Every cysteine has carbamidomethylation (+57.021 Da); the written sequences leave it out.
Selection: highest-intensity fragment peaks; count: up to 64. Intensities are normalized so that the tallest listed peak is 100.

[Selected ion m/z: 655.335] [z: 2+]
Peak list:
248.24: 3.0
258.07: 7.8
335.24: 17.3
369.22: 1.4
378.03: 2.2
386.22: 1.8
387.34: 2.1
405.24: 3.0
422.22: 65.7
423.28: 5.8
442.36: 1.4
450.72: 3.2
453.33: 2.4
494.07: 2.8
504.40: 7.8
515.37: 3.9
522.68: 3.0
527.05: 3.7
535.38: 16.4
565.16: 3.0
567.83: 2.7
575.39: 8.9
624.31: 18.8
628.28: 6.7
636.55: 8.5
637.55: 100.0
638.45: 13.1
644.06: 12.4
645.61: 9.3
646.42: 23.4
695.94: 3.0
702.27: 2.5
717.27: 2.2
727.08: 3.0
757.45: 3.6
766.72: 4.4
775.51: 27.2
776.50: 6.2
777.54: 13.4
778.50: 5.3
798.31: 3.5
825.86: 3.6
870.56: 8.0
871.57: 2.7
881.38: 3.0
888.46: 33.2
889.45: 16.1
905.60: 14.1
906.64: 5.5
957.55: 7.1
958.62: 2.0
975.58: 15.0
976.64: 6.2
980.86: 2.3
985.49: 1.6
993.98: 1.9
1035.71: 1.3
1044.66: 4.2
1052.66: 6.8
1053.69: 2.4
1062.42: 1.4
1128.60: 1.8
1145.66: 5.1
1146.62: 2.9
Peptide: (+27.99)-TQFQEIISSTK
Match probability: 65%
Not ruled out: T(+27.99)QFQEIISSTK (confidence 20%)
Positional isomers that this scan does not fully resolve.
Precursor neutral mass: 1308.655 Da
Peak identities (top candidate):
ion	m/z
y2	248.24
b2	258.07
y3	335.24
b3-H2O	387.34
y4	422.22
y4 isotope	423.28
y8²⁺	453.33
b4-H2O	515.37
y9²⁺	527.05
y5	535.38
prec-H2O²⁺	646.42
b6-H2O	757.45
b6	775.51
b6 isotope	776.50
y7	777.54
y7 isotope	778.50
b7-H2O	870.56
b7	888.46
b7 isotope	889.45
y8	905.60
y8 isotope	906.64
b8-H2O	957.55
b8	975.58
b8 isotope	976.64
b9-H2O	1044.66
y9	1052.66
y9 isotope	1053.69
b10-H2O	1145.66

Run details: The sample was obtained from Populus tremula x Populus alba. The study asks whether poplar LYM2 paralogs and PcLYM2-2 splice variants are made as proteins and bind chitin. Leaf protein extracts of soil-grown grey poplar were enriched on chitin magnetic beads, and the pull-downs were separated by SDS-PAGE, digested in-gel and analysed by LC-MS/MS; there is no control group. Experimental condition: strain: INRA 717-1B4; material: leaf; extract: chitin bead affinity pull-down, SDS-PAGE gel slice in-gel tryptic digest. Digested with trypsin. For these measurements the instrument was LTQ Orbitrap Velos. Expect fragment mass errors of up to 0.5 m/z.